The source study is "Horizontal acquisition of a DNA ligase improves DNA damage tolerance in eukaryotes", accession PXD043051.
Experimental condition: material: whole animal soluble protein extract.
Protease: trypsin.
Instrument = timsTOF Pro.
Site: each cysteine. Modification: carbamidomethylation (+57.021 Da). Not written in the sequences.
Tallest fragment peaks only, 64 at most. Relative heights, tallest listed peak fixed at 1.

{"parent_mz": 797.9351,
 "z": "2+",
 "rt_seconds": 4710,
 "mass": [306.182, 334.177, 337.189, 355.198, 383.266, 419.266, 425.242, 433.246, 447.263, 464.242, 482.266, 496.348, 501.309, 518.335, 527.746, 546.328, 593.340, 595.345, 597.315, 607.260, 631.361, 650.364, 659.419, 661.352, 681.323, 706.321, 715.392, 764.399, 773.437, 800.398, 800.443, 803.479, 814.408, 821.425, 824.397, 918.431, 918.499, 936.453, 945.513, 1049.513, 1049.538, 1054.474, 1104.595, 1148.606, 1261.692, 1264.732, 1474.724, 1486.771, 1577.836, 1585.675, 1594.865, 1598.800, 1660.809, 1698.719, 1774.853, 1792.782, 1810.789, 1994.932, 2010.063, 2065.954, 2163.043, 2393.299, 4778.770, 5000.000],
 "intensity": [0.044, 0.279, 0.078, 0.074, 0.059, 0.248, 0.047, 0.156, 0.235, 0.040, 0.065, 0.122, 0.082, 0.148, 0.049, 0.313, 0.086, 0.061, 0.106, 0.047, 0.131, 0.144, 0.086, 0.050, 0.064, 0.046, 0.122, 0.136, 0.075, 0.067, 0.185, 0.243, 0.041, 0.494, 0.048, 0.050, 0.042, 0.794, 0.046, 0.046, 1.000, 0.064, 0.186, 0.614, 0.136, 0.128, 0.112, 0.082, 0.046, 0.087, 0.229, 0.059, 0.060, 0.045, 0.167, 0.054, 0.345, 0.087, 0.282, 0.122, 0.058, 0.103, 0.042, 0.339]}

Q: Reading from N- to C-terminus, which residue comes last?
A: It is arginine (R).

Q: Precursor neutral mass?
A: 1593.856 Da = 2 × (m/z − 1.00728).

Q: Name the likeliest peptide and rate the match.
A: YGIIVIDGNGSLFAR
Reliability: 99%
Also possible: none in contention

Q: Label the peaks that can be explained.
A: 306.182 [a(3)], 334.177 [b(3)], 383.266 [internal-GIIV], 419.266 [a(4)], 447.263 [b(4)], 518.335 [a(5)], 546.328 [b(5)], 593.340 [y(5)], 650.364 [y(6)], 659.419 [b(6)], 764.399 [y(7)], 821.425 [y(8)], 936.453 [y(9)], 945.513 [b(9)], 1049.538 [y(10)], 1148.606 [y(11)], 1261.692 [y(12)], 1594.865 [prec]

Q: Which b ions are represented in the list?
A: b3, b4, b5, b6 and b9.